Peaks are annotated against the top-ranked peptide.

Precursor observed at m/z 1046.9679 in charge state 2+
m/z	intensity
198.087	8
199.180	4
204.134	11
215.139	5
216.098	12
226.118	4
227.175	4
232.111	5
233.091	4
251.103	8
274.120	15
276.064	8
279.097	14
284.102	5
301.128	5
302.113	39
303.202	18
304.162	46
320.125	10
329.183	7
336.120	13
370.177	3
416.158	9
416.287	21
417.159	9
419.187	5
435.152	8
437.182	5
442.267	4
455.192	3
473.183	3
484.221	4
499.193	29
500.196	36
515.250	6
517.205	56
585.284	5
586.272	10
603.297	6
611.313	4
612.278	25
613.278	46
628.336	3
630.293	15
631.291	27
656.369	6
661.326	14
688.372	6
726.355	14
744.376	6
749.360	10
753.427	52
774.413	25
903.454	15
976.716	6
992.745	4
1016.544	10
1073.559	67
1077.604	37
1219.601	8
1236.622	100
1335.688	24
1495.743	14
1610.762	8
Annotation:
251.10 → a2
279.10 → b2
304.16 → y2
320.13 → DGF internal
336.12 → b3
419.19 → y3
435.15 → DGFD internal
661.33 → y5
774.41 → y6
903.45 → y7
1016.54 → y8
1073.56 → y9
1219.60 → y10-NH3
1236.62 → y10
1335.69 → y11
1610.76 → y13
Putative peptide: YDGFDC[+57.0215]VYGLELNKDER (confidence 99%)
Theoretical neutral mass: 2091.9208 Da | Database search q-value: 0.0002 | Protein match: Spindlin-1 (SPIN1, Q9Y657) | Protein's organism: Homo sapiens | Order taken from the database: Y1-D2, D5-C6, N13-K14, E16-R17

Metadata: Origin (species): Homo sapiens. The study profiles the host RNA-binding proteins bound to the HIV-1 genomic RNA inside virions, using in virion RNA interactome capture (UV cross-linking and oligo(dT) capture of particles from infected SupT1 cells, against non-irradiated and mock controls). Further datasets are the Rev protein interactome (Flag IP from infected SupT1 cells against untagged Rev), PURA/PURB-EGFP interactomes in Jurkat cells, and the SupT1 whole-cell proteome. The sample: strain: SupT1; material: Flag immunoprecipitate from cell lysate. Digestion was done with trypsin. Instrument used: Q Exactive. Charge deconvolution was applied to those fragments whose charge was readable.